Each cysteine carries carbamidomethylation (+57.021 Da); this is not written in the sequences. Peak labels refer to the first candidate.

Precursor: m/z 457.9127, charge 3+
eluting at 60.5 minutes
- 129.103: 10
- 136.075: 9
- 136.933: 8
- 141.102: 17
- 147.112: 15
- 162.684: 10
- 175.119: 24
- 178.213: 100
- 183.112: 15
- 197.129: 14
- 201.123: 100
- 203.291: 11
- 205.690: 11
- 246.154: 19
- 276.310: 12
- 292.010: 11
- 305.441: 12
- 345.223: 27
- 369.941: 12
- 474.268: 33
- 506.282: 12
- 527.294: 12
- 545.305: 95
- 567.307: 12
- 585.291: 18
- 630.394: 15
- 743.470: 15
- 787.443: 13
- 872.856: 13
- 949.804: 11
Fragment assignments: y1 175.12 | a2 201.12 | y2 246.15 | y3 345.22 | y4 474.27 | y5-H2O 527.29 | y5 545.31 | b5 585.29 | y6 787.44
Sequence: DLENLK[GG]AEVAR (0.99)
Modifications: a diglycine remnant of ubiquitin on K6
Molecular formula: C57H98N18O21
Calculated mass: 1370.7154 Da
Error: +0.6 ppm
Explained intensity: 50%
Bond coverage: 6 of 10
Protein: Clustered mitochondria protein homolog (CLUH, O75153)
Measured neutral mass: 1370.716 Da

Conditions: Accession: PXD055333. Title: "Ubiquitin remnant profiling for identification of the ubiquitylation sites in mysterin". The material is from Homo sapiens. Recorded for this sample: strain: HEK293T; material: cells; extract: K-ε-GG ubiquitin remnant peptide enrichment. Peptides were produced with trypsin as the protease. Peptides were fragmented with HCD and the spectra were recorded on Orbitrap Fusion Lumos.